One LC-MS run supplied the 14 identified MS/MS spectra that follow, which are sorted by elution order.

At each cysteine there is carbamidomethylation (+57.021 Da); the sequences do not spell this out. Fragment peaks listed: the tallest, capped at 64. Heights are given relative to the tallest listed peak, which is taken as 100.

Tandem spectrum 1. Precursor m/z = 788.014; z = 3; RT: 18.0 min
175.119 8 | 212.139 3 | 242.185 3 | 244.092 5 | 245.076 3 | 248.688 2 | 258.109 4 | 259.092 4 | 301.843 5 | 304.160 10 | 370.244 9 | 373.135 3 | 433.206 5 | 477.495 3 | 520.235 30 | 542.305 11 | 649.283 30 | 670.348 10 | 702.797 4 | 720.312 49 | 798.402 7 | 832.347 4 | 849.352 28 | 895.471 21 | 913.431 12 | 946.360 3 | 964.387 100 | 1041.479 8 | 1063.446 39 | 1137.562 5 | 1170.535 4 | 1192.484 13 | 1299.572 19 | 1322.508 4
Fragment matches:
175.119 y(1)+
242.185 b(2)+
244.092 int. QD
245.076 int. DE
258.109 int. EQ
259.092 int. EE
304.160 y(2)+
370.244 b(3)+
373.135 int. EQD
433.206 y(3)+
520.235 y(4)+
649.283 y(5)+
670.348 b(6)+
720.312 y(6)+
798.402 b(7)+
849.352 y(7)+
913.431 b(8)+
946.360 y(8)-H2O+
964.387 y(8)+
1041.479 b(9)+
1063.446 y(9)+
1170.535 b(10)+
1192.484 y(10)+
1299.572 b(11)+
Candidates:
1) KIQNGEQDQEEVDEAESEER, probability 99%
Formula: C93H148N28O44
Share of listed intensity explained: 87%
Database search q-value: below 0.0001
Taxon: Sordaria macrospora
Observed mass: 2361.020 Da
Order not shown by the fragments: K1-I2, N4-E6

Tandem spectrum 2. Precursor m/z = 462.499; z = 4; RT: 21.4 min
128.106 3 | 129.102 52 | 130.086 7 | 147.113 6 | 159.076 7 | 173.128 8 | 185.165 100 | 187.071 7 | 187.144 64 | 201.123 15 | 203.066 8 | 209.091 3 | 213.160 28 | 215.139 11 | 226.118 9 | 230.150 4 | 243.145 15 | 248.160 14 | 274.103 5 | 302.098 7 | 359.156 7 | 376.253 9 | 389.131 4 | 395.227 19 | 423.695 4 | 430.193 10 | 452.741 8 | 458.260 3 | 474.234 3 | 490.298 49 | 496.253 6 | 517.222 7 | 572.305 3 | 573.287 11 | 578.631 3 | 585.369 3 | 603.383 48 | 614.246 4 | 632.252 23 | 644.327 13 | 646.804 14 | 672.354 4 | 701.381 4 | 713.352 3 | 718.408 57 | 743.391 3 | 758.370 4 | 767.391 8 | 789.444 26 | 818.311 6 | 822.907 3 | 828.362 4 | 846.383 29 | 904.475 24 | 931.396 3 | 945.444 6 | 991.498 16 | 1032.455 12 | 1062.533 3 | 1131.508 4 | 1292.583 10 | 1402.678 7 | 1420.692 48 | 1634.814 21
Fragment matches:
129.102 y(1)-H2O+
130.086 y(1)-NH3+
147.113 y(1)+
187.144 a(2)+
215.139 b(2)+
496.253 y(8)++
578.631 y(15)+++
767.391 y(13)++
991.498 y(8)+
1062.533 y(9)+
Candidates:
1) ITVDDLKAMFKHSVDK, probability 90%
Formula: C82H135N21O25S
Share of listed intensity explained: 19%
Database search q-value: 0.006
Taxon: Sordaria macrospora
Observed mass: 1845.967 Da
Order not shown by the fragments: D4-K7, M9-D15

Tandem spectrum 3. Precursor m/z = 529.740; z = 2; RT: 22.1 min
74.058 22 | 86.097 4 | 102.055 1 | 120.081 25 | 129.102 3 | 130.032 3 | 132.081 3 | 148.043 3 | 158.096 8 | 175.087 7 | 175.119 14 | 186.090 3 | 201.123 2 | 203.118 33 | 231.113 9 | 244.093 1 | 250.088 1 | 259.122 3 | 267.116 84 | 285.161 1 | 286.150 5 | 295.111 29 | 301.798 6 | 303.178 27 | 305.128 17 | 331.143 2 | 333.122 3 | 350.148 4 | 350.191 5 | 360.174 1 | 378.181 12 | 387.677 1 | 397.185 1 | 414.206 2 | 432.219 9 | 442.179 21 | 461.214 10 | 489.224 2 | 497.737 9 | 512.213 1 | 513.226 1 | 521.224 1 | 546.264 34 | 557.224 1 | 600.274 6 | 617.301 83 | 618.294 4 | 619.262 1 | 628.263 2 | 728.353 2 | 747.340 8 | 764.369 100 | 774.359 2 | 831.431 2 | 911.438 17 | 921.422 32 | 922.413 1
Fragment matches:
120.081 immonium F
175.119 y(1)+
231.113 b(2)-CH4SO+
267.116 a(2)+
295.111 b(2)+
497.737 prec-CH4SO++
521.224 prec-NH3++
747.340 y(6)-NH3+
764.369 y(6)+
911.438 y(7)+
Candidates:
1) M[+15.9949]FAMRACR, probability 85%
Formula: C42H71N15O11S3
Share of listed intensity explained: 43%
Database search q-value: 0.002
Taxon: Sordaria macrospora
Observed mass: 1057.465 Da
Order not shown by the fragments: A3-C7

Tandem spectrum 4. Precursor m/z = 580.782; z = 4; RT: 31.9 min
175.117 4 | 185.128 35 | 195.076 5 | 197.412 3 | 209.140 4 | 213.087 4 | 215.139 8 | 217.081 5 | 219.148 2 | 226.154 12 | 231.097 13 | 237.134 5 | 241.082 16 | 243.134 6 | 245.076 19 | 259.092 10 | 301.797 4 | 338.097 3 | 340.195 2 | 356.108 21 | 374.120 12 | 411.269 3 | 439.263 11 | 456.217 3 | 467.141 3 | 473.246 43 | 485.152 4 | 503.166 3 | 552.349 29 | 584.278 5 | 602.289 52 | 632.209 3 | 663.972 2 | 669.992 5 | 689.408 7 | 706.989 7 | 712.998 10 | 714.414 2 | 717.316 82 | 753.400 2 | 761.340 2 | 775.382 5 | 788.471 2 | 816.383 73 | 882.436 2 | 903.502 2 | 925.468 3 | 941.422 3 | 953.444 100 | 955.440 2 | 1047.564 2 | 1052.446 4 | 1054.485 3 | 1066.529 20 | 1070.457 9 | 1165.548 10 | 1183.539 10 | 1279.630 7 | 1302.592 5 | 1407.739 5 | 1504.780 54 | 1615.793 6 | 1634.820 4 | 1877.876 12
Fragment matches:
175.117 y(1)+
185.128 b(2)+
209.140 int. HV-CO
215.139 int. LE-CO
217.081 int. ED-CO
226.154 int. PK
231.097 int. EE-CO
237.134 int. HV
241.082 int. EE-H2O
243.134 int. LE
245.076 int. ED
259.092 int. EE
340.195 int. PKN
356.108 int. EED-H2O
374.120 int. EED
439.263 int. PKNV
456.217 y(4)-NH3+
473.246 y(4)+
552.349 int. PKNVI
584.278 y(5)-H2O+
602.289 y(5)+
689.408 int. PKNVIH
717.316 y(6)+
816.383 y(7)+
953.444 y(8)+
1066.529 y(9)+
1279.630 y(11)+
1407.739 y(12)+
1504.780 y(13)+
1877.876 y(16)+
Candidates:
1) ALEEDEEPKNVIHVDEPNSR, probability 99%
Formula: C97H154N28O38
Share of listed intensity explained: 83%
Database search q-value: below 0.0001
Taxon: Sordaria macrospora
Observed mass: 2319.099 Da
Order not shown by the fragments: A1-L2, D5-E7, N10-V11, P17-S19

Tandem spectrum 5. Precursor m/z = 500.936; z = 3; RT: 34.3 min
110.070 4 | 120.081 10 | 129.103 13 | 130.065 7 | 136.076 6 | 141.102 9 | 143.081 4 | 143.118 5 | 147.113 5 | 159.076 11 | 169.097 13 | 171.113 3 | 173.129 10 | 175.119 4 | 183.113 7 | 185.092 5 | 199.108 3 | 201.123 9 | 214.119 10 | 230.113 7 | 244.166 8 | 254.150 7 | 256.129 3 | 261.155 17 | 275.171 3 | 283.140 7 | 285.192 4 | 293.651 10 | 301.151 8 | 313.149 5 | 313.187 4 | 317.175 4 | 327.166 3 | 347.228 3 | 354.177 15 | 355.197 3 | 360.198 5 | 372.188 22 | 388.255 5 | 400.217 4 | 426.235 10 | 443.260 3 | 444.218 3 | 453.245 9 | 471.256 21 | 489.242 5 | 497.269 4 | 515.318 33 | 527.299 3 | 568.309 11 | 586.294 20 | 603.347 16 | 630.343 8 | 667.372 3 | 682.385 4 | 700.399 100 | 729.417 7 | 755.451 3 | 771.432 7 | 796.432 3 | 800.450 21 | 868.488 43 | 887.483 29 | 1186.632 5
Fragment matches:
175.119 y(1)+
293.651 y(5)++
360.198 y(3)+
489.242 y(4)+
586.294 y(5)+
796.432 b(7)-H2O+
Candidates:
1) KLEVGWTTPEANR, probability 90%
Formula: C66H105N19O21
Share of listed intensity explained: 7%
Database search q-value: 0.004
Taxon: Sordaria macrospora
Observed mass: 1499.786 Da
Order not shown by the fragments: K1-T8, A11-N12

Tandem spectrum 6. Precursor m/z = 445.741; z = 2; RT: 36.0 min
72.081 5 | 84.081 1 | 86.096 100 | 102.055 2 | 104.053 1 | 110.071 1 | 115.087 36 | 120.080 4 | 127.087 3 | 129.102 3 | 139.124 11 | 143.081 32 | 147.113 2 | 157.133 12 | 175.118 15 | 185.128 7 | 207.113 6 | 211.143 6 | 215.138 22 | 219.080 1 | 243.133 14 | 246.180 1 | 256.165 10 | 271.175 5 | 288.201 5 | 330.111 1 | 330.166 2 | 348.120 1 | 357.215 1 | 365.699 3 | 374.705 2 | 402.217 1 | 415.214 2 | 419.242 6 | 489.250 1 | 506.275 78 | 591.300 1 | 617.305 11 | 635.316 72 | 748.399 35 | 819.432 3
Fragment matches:
86.096 immonium L/I
102.055 immonium E
104.053 immonium M
115.087 a(2)+
143.081 b(2)+
157.133 int. AL-CO
175.118 y(1)+
185.128 int. AL
215.138 int. LE-CO
219.080 int. SM
243.133 int. LE
256.165 b(3)+
271.175 y(2)-NH3+
288.201 y(2)+
330.111 int. ESM-H2O
330.166 int. LES
348.120 int. ESM
365.699 y(6)-H2O++
374.705 y(6)++
402.217 y(3)-NH3+
419.242 y(3)+
489.250 y(4)-NH3+
506.275 y(4)+
617.305 y(5)-H2O+
635.316 y(5)+
748.399 y(6)+
819.432 y(7)+
Candidates:
1) AALESMLR, probability 99%
Formula: C37H67N11O12S
Share of listed intensity explained: 91%
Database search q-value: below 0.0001
Taxon: Sordaria macrospora
Observed mass: 889.467 Da
Order not shown by the fragments: none

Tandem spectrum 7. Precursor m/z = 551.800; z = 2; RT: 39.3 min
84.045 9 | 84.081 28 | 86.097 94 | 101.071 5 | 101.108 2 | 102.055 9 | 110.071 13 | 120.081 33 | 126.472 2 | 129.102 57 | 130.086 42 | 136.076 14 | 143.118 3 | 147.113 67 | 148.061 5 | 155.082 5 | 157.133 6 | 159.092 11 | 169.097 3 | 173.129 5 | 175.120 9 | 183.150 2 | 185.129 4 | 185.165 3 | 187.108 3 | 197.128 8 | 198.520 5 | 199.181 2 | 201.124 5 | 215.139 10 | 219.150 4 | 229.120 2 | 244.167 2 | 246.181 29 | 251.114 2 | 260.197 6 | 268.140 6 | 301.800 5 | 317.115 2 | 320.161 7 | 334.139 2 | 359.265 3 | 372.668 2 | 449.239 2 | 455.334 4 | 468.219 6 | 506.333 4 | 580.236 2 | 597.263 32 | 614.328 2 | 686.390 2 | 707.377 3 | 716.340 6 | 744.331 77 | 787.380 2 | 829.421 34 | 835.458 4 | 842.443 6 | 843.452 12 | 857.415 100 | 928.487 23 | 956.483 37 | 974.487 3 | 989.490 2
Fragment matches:
84.045 a(1)+
84.081 immonium K-NH3
86.097 immonium L/I
101.071 immonium Q
101.108 immonium K
102.055 immonium E
120.081 immonium F
129.102 y(1)-H2O+
130.086 y(1)-NH3+
147.113 y(1)+
246.181 y(2)+
251.114 b(2)-NH3+
268.140 b(2)+
359.265 y(3)+
372.668 b(6)++
468.219 b(4)+
506.333 y(4)+
580.236 b(5)-NH3+
597.263 b(5)+
716.340 a(6)+
744.331 b(6)+
829.421 a(7)+
835.458 y(7)+
857.415 b(7)+
928.487 a(8)+
956.483 b(8)+
Candidates:
1) [-17.0265]-QRAEEFLVK, probability 99%
Formula: C50H79N13O15
Share of listed intensity explained: 79%
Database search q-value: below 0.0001
Taxon: Sordaria macrospora
Observed mass: 1101.585 Da
Order not shown by the fragments: Q1-R2, A3-E4

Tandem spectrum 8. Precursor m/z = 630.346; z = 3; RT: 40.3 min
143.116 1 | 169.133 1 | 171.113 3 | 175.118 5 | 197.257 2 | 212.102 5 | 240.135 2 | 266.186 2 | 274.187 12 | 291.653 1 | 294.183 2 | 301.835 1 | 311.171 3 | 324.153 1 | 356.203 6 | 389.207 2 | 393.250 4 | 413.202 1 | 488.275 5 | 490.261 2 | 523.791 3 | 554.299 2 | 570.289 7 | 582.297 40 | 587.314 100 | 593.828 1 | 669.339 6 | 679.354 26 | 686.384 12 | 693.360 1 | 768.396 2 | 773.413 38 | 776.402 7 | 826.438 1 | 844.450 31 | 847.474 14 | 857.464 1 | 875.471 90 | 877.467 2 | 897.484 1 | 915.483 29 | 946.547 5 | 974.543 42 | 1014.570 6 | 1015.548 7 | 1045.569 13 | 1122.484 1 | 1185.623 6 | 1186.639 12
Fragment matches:
143.116 int. VA-CO
171.113 int. VA
175.118 y(1)+
274.187 y(2)+
291.653 b(5)++
294.183 int. PPV
324.153 int. PEP
356.203 b(3)+
393.250 int. PPVV
413.202 int. VPSE
490.261 y(4)+
554.299 a(5)+
570.289 y(5)-NH3+
582.297 b(5)+
587.314 y(5)+
679.354 b(6)+
686.384 y(6)+
773.413 y(7)+
776.402 b(7)+
826.438 y(8)-H2O+
844.450 y(8)+
847.474 a(8)+
857.464 b(8)-H2O+
875.471 b(8)+
897.484 y(9)-H2O+
915.483 y(9)+
946.547 a(9)+
974.543 b(9)+
1045.569 b(10)+
Candidates:
1) RAQPEPPVVAASVPSEVR, probability 99%
Formula: C82H137N25O26
Share of listed intensity explained: 87%
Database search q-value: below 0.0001
Taxon: Sordaria macrospora
Observed mass: 1888.016 Da
Order not shown by the fragments: R1-Q3, P4-E5, S15-E16

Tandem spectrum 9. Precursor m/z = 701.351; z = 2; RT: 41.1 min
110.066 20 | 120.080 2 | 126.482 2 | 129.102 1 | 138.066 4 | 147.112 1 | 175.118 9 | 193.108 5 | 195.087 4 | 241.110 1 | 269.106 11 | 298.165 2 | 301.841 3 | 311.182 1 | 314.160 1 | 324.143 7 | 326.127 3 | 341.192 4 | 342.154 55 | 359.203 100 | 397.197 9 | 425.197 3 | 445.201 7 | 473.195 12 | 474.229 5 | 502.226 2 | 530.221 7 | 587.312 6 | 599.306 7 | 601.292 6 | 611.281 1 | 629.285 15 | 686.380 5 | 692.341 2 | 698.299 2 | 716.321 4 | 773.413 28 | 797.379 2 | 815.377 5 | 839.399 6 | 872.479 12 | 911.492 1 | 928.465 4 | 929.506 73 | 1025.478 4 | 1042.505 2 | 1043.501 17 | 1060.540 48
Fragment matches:
120.080 immonium F
175.118 y(1)+
195.087 int. GH
241.110 int. HM-CO
269.106 int. HM
314.160 a(3)+
324.143 b(3)-H2O+
326.127 int. GHM
341.192 y(3)-H2O+
342.154 b(3)+
359.203 y(3)+
425.197 int. HMGV
445.201 a(4)+
473.195 b(4)+
474.229 y(4)+
530.221 b(5)+
587.312 y(5)+
599.306 y(11)++
601.292 a(6)+
611.281 b(6)-H2O+
629.285 b(6)+
686.380 y(6)+
692.341 prec-H2O++
698.299 b(7)-H2O+
716.321 b(7)+
773.413 y(7)+
797.379 b(8)-H2O+
815.377 b(8)+
872.479 y(8)+
911.492 y(9)-H2O+
928.465 b(9)+
929.506 y(9)+
1025.478 b(10)-H2O+
1043.501 b(10)+
1060.540 y(10)+
Candidates:
1) FGHMGVSVLDPSR, probability 99%
Formula: C61H96N18O18S
Share of listed intensity explained: 89%
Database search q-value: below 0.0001
Taxon: Sordaria macrospora
Observed mass: 1400.687 Da
Order not shown by the fragments: F1-G2, P11-S12

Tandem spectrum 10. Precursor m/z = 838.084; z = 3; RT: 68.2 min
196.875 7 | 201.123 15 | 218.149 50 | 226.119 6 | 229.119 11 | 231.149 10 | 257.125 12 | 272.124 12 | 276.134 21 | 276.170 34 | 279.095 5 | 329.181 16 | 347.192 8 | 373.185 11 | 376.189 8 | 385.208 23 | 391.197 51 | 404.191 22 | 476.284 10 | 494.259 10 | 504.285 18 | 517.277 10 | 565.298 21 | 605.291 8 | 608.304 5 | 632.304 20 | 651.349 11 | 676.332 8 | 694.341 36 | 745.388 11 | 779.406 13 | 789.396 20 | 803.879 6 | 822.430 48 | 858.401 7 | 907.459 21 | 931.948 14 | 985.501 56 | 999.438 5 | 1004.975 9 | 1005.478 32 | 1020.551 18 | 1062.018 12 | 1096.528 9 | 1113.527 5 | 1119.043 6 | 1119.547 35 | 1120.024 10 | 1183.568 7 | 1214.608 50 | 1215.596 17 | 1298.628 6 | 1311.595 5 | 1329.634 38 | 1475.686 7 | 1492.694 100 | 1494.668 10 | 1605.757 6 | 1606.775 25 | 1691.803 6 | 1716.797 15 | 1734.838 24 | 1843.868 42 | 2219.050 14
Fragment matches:
201.123 y(2)-NH3+
218.149 y(2)+
229.119 int. DI
257.125 int. QQ
276.134 int. FQ
276.170 b(2)+
279.095 int. YD
329.181 y(3)-H2O+
347.192 y(3)+
373.185 b(3)-H2O+
376.189 int. DIF
391.197 b(3)+
404.191 int. FQQ
476.284 a(4)+
494.259 y(4)+
504.285 b(4)+
517.277 int. IFQQ
565.298 y(5)+
651.349 b(5)+
676.332 y(6)-H2O+
694.341 y(6)+
779.406 b(6)+
822.430 y(7)+
907.459 b(7)+
985.501 y(8)+
1004.975 y(16)++
1020.551 b(8)+
1096.528 y(9)-NH3+
1119.043 y(18)++
1183.568 b(19)++
1214.608 y(10)+
1298.628 b(10)+
1329.634 y(11)+
1475.686 y(12)-NH3+
1492.694 y(12)+
1605.757 y(13)+
1716.797 y(14)-NH3+
1843.868 y(15)-H2O+
2219.050 y(18)-H2O+
Candidates:
1) FKDIFQQIYDTQYKEAFEAK, probability 99%
Formula: C118H170N26O35
Share of listed intensity explained: 72%
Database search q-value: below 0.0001
Taxon: Sordaria macrospora
Observed mass: 2511.230 Da
Order not shown by the fragments: F1-K2, T11-Q12

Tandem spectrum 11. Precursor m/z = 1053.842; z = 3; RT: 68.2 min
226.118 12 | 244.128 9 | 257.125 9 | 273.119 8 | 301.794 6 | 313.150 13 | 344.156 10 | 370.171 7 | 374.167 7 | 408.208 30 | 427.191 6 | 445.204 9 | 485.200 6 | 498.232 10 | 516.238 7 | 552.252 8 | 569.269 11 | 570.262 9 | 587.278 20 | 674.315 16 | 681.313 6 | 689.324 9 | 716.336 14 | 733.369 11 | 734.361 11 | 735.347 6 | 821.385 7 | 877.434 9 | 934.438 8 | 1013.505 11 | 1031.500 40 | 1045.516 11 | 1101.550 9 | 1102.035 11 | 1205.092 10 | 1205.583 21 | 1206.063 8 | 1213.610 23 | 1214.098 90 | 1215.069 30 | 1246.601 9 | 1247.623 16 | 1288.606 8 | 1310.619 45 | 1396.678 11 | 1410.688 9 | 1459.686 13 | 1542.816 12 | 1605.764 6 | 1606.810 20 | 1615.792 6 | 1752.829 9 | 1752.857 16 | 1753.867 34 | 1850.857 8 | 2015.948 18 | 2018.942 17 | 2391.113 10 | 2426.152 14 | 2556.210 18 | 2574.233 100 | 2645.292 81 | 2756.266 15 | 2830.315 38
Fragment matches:
226.118 b(3)-H2O+
244.128 b(3)+
257.125 int. GQA
273.119 int. SGQ
313.150 b(4)-H2O+
344.156 int. SGQA
370.171 b(5)-H2O+
374.167 int. TSGQ
408.208 y(4)+
498.232 b(6)-H2O+
516.238 b(6)+
569.269 b(7)-H2O+
570.262 b(7)-NH3+
587.278 b(7)+
674.315 int. PQSVFD
716.336 b(8)-H2O+
733.369 y(7)+
734.361 b(8)+
877.434 y(9)+
934.438 y(10)+
1013.505 y(11)-H2O+
1031.500 y(11)+
1205.092 b(23)-H2O++
1205.583 b(23)-NH3++
1213.610 y(22)++
1214.098 b(23)++
1310.619 b(25)-NH3++
1615.792 y(15)+
1752.857 y(16)+
1753.867 y(16)+ 13C
1850.857 y(17)-NH3+
2015.948 b(18)+
2426.152 y(22)+
2556.210 y(23)-NH3+
Candidates:
1) AATSGQAFPQSVFDHWERLPGGSPLDSSSK, probability 90%
Formula: C139H207N39O46
Share of listed intensity explained: 54%
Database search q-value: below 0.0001
Taxon: Sordaria macrospora
Observed mass: 3158.504 Da
Order not shown by the fragments: A1-T3, S4-Q6, P9-D14, W16-R18, G22-S23, P24-D26, S27-K30

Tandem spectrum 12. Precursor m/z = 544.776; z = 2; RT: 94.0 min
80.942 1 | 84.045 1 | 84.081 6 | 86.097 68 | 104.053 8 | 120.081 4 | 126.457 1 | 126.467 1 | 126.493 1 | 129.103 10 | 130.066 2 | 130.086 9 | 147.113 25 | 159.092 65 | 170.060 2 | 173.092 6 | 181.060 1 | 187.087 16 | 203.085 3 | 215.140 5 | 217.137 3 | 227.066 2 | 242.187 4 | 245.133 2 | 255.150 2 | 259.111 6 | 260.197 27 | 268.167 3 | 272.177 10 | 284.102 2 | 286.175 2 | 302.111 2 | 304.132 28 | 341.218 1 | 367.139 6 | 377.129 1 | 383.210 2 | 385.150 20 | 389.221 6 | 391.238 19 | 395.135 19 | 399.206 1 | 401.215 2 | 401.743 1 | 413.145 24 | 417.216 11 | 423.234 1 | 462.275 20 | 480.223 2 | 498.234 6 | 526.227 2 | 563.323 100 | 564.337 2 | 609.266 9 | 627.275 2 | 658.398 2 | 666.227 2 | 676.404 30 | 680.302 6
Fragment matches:
84.045 a(1)+
84.081 immonium K-NH3
86.097 immonium L/I
104.053 immonium M
129.103 y(1)-H2O+
130.086 y(1)-NH3+
147.113 y(1)+
159.092 immonium W
173.092 int. TA
203.085 int. AM
215.140 int. IT
217.137 int. MI-CO
227.066 b(2)+
242.187 y(2)-H2O+
245.133 int. MI
260.197 y(2)+
268.167 int. ITA-H2O
286.175 int. ITA
302.111 int. DW
304.132 int. TAM
385.150 a(3)+
391.238 y(3)+
395.135 b(3)-H2O+
413.145 b(3)+
417.216 int. ITAM
423.234 y(7)-NH3++
462.275 y(4)+
498.234 a(4)+
526.227 b(4)+
563.323 y(5)+
609.266 b(5)-H2O+
627.275 b(5)+
658.398 y(6)-H2O+
676.404 y(6)+
680.302 b(6)-H2O+
Candidates:
1) [-17.0265]-QDWITAMIK, probability 99%
Formula: C50H77N11O14S
Share of listed intensity explained: 88%
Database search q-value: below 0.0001
Taxon: Sordaria macrospora
Observed mass: 1087.537 Da
Order not shown by the fragments: Q1-D2

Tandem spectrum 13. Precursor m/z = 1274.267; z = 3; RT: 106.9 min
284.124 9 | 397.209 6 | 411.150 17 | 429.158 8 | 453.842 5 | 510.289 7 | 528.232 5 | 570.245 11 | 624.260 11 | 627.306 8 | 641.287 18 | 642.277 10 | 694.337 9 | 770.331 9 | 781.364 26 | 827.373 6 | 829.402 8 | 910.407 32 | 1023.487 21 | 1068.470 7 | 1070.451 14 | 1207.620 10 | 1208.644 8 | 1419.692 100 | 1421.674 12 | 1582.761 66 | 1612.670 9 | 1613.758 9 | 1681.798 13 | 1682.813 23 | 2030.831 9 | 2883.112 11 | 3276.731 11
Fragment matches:
284.124 int. PDA
397.209 int. PDAL
411.150 b(4)-NH3+
429.158 int. PDSE
510.289 int. PDALI
570.245 b(6)+
624.260 b(7)-NH3+
641.287 b(7)+
694.337 y(6)+
770.331 b(8)+
781.364 y(7)+
910.407 y(8)+
1023.487 y(9)+
1070.451 b(11)+
1207.620 y(11)+
1419.692 y(13)+
1582.761 y(14)+
1681.798 y(15)+
1682.813 y(15)+ 13C
Candidates:
1) SENPAAAEGGWLSDINPDSEVVYPDALIESGFDEVK, probability 90%
Formula: C168H250N40O62
Share of listed intensity explained: 78%
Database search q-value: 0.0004
Taxon: Sordaria macrospora
Observed mass: 3819.779 Da
Order not shown by the fragments: S1-A6, G9-W11, L12-V21, P24-D25, A26-L27, G31-K36

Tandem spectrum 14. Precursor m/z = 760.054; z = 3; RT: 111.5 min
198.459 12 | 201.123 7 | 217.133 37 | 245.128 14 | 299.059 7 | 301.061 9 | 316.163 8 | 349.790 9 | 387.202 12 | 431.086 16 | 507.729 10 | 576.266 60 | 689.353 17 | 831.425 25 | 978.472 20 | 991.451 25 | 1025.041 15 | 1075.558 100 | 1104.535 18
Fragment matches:
201.123 int. IS
245.128 y(4)++
316.163 int. PFA
387.202 int. PFAA
576.266 y(5)+
689.353 y(6)+
831.425 y(8)+
991.451 b(9)+
1075.558 y(10)+
1104.535 b(10)+
Candidates:
1) AGLGWDLDYIVPFAAISEQGR, probability 90%
Formula: C105H156N26O31
Share of listed intensity explained: 68%
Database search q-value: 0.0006
Taxon: Sordaria macrospora
Observed mass: 2277.140 Da
Order not shown by the fragments: A1-Y9, P12-F13, E18-R21

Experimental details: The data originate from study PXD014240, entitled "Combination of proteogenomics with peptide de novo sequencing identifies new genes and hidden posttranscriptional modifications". Sample organism: Sordaria macrospora. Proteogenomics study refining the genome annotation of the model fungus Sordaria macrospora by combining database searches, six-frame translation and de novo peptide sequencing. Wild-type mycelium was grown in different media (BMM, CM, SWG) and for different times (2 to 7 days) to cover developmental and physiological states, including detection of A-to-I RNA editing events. Recorded for this sample: strain: R19027 (wild type); genotype: wild type; genome: PRJNA391581; material: mycelium; time: 7 days; medium: BMM liquid medium; method: trypsin digestion, pH 8. The peptides come from proteins digested with trypsin.